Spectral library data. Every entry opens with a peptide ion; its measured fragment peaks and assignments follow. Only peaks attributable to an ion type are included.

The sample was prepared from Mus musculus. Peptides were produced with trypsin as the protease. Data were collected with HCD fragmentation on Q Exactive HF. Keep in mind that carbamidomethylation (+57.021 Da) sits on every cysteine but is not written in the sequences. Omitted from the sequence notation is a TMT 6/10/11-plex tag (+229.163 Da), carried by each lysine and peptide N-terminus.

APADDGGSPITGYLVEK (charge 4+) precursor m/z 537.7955
102.055 : 8% (imm. E);
136.076 : 50% (imm. Y);
183.149 : 42% (int(PI-CO));
211.144 : 14% (int(PI));
230.170 : 49% (intact tag);
231.061 : 9% (int(DD));
273.212 : 12% (a(1));
294.181 : 14% (y(3)-NH3²⁺);
301.207 : 48% (b(1));
312.192 : 10% (int(PIT));
322.140 : 11% (int(TGY));
369.213 : 8% (int(PITG));
376.276 : 67% (y(1));
441.302 : 6% (a(3));
469.297 : 35% (b(3));
487.308 : 13% (y(2)-H2O);
505.318 : 100% (y(2));
532.277 : 8% (int(PITGY));
584.324 : 46% (b(4));
604.387 : 45% (y(3));
699.351 : 17% (b(5));
717.471 : 13% (y(4));
756.373 : 9% (b(6));
813.394 : 20% (b(7));
872.431 : 9% (a(8));
882.416 : 22% (b(8)-H2O);
900.426 : 25% (b(8));
1038.604 : 8% (y(7))
Posterior probability: 99%

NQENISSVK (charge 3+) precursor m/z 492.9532
102.055 : 20% (imm. E);
230.170 : 36% (intact tag);
316.218 : 4% (a(1));
344.213 : 38% (b(1));
376.276 : 96% (y(1));
444.277 : 13% (a(2));
455.245 : 9% (b(2)-NH3);
472.272 : 62% (b(2));
475.344 : 37% (y(2));
562.376 : 50% (y(3));
573.319 : 20% (a(3));
584.288 : 5% (b(3)-NH3);
601.314 : 75% (b(3));
631.398 : 4% (y(4)-H2O);
649.408 : 63% (y(4));
687.363 : 22% (a(4));
698.330 : 7% (b(4)-NH3);
715.357 : 100% (b(4));
800.447 : 5% (a(5));
828.441 : 4% (b(5))
Posterior probability: 99%